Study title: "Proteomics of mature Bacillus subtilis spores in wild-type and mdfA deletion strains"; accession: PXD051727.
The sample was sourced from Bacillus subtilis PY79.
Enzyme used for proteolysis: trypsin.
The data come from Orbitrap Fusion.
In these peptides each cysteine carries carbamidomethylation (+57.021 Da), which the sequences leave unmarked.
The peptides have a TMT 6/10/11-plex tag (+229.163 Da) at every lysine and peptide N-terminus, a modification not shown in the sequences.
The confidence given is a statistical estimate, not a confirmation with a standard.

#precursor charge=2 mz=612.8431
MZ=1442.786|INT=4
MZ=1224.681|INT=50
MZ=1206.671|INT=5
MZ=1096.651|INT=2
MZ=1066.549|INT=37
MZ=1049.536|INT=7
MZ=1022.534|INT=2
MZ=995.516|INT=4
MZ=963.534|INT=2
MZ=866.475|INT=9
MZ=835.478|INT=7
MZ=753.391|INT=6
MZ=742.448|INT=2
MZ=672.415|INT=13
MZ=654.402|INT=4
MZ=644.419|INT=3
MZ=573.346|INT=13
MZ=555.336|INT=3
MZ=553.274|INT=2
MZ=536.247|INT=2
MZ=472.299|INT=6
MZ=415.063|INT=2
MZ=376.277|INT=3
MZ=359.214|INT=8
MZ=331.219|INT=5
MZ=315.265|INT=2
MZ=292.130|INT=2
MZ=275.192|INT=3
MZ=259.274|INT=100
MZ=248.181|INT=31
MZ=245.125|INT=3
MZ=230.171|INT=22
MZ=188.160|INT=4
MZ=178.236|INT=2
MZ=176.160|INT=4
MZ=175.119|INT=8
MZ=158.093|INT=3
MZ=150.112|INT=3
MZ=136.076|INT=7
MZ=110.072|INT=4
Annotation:
136.076	immonium Y
158.093	y1-NH3
175.119	y1
230.171	whole tag
245.125	y2-NH3
331.219	a1
359.214	b1
472.299	b2
536.247	y4-NH3
553.274	y4
555.336	b3-H2O
573.346	b3
644.419	a4
654.402	b4-H2O
672.415	b4
753.391	y6
835.478	b5
866.475	y7
963.534	b6
1224.681	parent
Peptide call: EITVYQSR, 0.99
Error: +0.3 ppm; Source protein: Uncharacterized protein YteA (yteA, P42408); Organism: Bacillus subtilis; Stretches of unproven order: none